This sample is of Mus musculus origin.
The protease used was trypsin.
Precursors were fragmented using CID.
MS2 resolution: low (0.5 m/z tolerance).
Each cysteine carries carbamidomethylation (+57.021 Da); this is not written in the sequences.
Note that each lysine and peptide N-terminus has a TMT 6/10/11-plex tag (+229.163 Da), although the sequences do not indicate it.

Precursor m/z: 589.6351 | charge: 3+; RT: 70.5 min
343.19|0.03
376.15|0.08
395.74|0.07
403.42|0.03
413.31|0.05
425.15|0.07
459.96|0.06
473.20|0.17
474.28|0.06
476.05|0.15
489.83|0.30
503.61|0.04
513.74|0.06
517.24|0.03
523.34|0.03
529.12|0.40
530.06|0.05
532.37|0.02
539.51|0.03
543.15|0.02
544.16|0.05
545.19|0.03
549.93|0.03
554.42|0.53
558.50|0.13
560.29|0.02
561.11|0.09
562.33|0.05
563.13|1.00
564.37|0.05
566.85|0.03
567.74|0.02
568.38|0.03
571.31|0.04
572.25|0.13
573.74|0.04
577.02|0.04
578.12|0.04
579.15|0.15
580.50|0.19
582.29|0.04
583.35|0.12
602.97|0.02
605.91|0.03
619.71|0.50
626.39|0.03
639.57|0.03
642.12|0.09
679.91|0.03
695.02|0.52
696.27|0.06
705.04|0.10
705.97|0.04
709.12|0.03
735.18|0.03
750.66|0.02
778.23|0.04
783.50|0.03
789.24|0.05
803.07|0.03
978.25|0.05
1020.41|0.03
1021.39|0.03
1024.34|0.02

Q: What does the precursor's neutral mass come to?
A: The expression (m/z − 1.00728) × 3 evaluates to 1765.883 Da.

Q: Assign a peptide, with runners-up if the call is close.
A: FNTDAAEFIPQER
Reliability: confident, 99%
Alternatives: none in contention

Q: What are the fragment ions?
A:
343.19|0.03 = ?
376.15|0.08 = ?
395.74|0.07 = ?
403.42|0.03 = ?
413.31|0.05 = ?
425.15|0.07 = ?
459.96|0.06 = ?
473.20|0.17 = b2-18
474.28|0.06 = ?
476.05|0.15 = ?
489.83|0.30 = b7^2
503.61|0.04 = ?
513.74|0.06 = ?
517.24|0.03 = ?
523.34|0.03 = ?
529.12|0.40 = y4
530.06|0.05 = y4 M+1
532.37|0.02 = ?
539.51|0.03 = ?
543.15|0.02 = ?
544.16|0.05 = ?
545.19|0.03 = ?
549.93|0.03 = ?
554.42|0.53 = b8-18^2
558.50|0.13 = ?
560.29|0.02 = ?
561.11|0.09 = ?
562.33|0.05 = ?
563.13|1.00 = b8^2
564.37|0.05 = ?
566.85|0.03 = ?
567.74|0.02 = ?
568.38|0.03 = ?
571.31|0.04 = ?
572.25|0.13 = ?
573.74|0.04 = ?
577.02|0.04 = ?
578.12|0.04 = ?
579.15|0.15 = ?
580.50|0.19 = ?
582.29|0.04 = ?
583.35|0.12 = ?
602.97|0.02 = ?
605.91|0.03 = ?
619.71|0.50 = b9^2
626.39|0.03 = ?
639.57|0.03 = ?
642.12|0.09 = y5
679.91|0.03 = ?
695.02|0.52 = ?
696.27|0.06 = ?
705.04|0.10 = ?
705.97|0.04 = ?
709.12|0.03 = ?
735.18|0.03 = ?
750.66|0.02 = ?
778.23|0.04 = ?
783.50|0.03 = ?
789.24|0.05 = ?
803.07|0.03 = ?
978.25|0.05 = ?
1020.41|0.03 = ?
1021.39|0.03 = ?
1024.34|0.02 = ?

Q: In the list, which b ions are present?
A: b7, b8 and b9.

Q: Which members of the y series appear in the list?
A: y4 and y5.